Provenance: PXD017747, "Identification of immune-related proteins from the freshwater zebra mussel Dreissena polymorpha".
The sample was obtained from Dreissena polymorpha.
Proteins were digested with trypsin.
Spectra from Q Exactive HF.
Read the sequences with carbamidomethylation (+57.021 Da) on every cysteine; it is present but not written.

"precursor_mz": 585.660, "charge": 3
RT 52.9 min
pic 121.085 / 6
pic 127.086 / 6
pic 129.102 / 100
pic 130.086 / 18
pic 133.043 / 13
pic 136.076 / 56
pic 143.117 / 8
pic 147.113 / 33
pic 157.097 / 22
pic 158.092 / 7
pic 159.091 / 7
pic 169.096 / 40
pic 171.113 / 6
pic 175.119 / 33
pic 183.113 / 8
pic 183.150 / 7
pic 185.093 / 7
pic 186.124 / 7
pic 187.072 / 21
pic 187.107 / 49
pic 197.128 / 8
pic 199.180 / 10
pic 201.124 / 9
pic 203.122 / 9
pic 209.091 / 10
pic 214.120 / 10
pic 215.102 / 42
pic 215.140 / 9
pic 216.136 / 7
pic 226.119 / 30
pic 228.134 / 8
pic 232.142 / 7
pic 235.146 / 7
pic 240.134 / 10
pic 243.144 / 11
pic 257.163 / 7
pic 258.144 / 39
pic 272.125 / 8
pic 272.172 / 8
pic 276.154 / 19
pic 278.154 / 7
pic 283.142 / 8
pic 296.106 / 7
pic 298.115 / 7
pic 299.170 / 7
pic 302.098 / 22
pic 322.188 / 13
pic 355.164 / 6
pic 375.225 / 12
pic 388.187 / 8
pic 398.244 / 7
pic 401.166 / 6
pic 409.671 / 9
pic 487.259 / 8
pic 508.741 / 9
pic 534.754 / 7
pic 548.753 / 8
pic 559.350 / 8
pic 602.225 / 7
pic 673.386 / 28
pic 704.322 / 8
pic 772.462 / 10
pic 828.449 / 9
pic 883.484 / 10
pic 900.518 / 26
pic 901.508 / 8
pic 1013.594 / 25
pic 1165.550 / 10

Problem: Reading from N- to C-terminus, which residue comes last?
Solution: K (lysine).

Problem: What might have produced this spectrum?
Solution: VDGEVNKLQVNALVEK
Posterior probability: 0.99
Other possibilities: -

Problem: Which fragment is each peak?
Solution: 129.10 y1-H2O, 130.09 y1-NH3, 147.11 y1, 187.11 a2, 215.10 b2, 258.14 y2-H2O, 272.13 b3, 276.15 y2, 299.17 int(NAL), 302.10 int(DGE), 375.23 y3, 401.17 b4, 559.35 y5, 673.39 y6, 772.46 y7, 828.45 y15 2+, 883.48 y8-NH3, 900.52 y8, 1013.59 y9

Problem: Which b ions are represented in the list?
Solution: b2, b3 and b4.

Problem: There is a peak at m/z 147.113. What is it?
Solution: Peak at m/z 147.113, assigned y1: the last residue (K), charge 1+.